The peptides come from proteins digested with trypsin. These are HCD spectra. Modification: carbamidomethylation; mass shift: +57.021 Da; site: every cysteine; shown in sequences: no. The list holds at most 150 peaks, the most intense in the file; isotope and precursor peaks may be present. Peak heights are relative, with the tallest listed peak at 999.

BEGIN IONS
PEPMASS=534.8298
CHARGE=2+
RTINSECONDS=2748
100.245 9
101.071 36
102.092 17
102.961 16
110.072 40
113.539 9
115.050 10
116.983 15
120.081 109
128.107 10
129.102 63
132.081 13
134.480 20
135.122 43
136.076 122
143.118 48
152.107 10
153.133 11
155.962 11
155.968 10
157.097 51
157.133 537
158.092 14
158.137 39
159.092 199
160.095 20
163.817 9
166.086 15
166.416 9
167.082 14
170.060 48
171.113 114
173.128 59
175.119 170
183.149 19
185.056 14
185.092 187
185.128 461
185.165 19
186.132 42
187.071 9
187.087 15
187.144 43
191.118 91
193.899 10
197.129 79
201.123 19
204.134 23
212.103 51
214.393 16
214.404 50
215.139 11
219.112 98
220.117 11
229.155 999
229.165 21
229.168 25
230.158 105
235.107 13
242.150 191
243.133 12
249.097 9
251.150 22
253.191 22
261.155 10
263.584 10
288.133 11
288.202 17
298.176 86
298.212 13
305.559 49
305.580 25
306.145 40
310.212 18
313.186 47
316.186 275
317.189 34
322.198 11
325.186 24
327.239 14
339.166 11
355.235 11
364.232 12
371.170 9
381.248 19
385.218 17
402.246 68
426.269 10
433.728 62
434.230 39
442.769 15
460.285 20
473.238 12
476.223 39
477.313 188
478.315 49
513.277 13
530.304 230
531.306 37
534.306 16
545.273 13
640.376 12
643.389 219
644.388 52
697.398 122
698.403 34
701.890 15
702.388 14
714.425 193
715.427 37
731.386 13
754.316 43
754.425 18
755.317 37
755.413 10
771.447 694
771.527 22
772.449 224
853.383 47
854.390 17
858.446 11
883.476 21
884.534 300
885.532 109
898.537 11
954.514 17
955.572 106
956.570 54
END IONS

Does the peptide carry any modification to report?
Nope.

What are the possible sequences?
LALGALQNIR
Probability correct: 0.99
Lower-ranked matches: none close

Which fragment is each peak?
- y1, 175.12
- y2, 288.20
- y3, 402.25
- y4, 530.30
- y5, 643.39
- y5^2, 322.20
- y6, 714.43
- y7, 771.45
- y8, 884.53
- y8^2, 442.77
- y9, 955.57
- b2, 185.13
- b3, 298.21
- b4, 355.24
- b5, 426.27
- y1-NH3, 158.09
- y3-NH3, 385.22
- y4-NH3, 513.28
- y6-NH3, 697.40
- y7-NH3, 754.43
- a2, 157.13
- a4, 327.24
- internal-LG-CO, 143.12
- internal-LG, 171.11
- internal-LQ, 242.15
- internal-ALQ, 313.19
- Q immonium, 101.07
- a2 13C, 158.14
- b2 13C, 186.13
- y4 13C, 531.31
- y5 13C, 644.39
- y6-NH3 13C, 698.40
- y6 13C, 715.43
- y7 13C, 772.45
- y8 13C, 885.53
- y9 13C, 956.57

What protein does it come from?
Collagen alpha-1(XII) chain (Col12a1, Q60847), residues 2388 to 2397.

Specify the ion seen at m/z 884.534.
Ion y8 is the peak at m/z 884.534: the last 8 residues (LGALQNIR), charge 1+.

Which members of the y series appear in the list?
y1, y2, y3, y4, y5, y6, y7, y8 and y9.